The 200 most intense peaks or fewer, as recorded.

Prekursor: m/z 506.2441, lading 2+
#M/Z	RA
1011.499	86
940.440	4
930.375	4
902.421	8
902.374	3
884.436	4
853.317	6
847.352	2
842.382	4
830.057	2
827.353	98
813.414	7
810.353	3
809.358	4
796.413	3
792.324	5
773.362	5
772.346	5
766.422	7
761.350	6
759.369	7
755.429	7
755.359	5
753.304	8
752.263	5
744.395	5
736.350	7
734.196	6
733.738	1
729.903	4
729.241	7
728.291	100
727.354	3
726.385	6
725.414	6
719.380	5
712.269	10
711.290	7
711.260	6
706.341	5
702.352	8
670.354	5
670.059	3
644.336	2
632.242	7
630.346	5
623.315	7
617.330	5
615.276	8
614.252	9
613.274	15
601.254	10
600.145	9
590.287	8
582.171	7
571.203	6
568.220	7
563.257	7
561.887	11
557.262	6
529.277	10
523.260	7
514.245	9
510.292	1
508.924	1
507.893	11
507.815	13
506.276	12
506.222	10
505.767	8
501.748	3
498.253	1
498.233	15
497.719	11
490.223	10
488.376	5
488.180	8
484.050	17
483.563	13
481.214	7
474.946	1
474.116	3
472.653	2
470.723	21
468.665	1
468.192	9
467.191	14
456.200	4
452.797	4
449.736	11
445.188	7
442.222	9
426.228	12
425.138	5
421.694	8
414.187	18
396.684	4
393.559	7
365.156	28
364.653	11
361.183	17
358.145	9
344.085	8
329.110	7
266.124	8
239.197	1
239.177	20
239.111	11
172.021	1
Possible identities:
1. ALVN[+0.9840]DHGER	almost certain, 98%
Modified residues: deamidation on N4
Elemental formula: C41H66N14O16
Theoretical neutral mass: 1010.4781 Da
Intensity explained: 32%
Bonds covered: 6 of 8
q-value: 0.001
From protein: Translation initiation factor IF-2 (infB, B2UQQ3)
Protein positions: 402-410
Observed mass: 1010.474 Da
Residues the ladder does not order: G7-R9
Fragment annotation:
728.291: y6
827.353: y7
470.723: y8++
414.187: y7++
361.183: y3
613.274: y5
498.233: y4
364.653: y6++
497.719: precursor-NH3++
514.245: b5
481.214: y4-NH3
711.260: y6-NH3
425.138: int. N[+0.9840]DHG
809.358: y7-H2O
940.440: y8

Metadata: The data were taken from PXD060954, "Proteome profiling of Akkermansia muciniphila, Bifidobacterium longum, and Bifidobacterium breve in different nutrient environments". Taxonomy: Akkermansia muciniphila ATCC BAA-835. The sample: strain: ATCC BAA-835; treatment: monoculture; medium: BHI base medium; material: cell pellet; time: 24 h. The proteins had been digested by trypsin. Instrument of acquisition: timsTOF Pro.